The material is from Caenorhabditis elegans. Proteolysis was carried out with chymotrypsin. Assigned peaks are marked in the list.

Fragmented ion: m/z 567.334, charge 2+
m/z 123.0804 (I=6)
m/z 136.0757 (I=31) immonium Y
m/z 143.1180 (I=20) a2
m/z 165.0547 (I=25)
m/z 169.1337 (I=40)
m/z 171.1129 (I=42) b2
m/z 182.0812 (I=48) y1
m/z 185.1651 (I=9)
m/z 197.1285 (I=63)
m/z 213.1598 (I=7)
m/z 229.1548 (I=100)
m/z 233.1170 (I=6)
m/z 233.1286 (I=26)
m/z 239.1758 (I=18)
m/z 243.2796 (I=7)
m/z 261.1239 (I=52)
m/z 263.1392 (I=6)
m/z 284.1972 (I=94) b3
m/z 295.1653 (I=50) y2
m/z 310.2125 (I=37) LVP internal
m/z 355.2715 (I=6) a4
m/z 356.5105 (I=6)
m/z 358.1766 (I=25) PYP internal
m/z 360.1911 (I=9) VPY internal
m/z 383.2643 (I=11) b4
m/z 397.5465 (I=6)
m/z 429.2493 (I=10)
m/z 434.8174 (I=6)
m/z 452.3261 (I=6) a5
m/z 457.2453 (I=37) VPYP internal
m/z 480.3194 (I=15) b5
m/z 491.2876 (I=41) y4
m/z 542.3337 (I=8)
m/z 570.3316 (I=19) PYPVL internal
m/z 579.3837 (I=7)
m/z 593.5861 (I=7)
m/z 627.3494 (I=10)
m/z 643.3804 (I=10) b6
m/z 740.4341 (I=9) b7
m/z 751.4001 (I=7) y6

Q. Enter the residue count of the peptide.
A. 10 amino acid residues.

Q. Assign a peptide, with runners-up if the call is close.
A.
* GLLVPYPVLY 0.99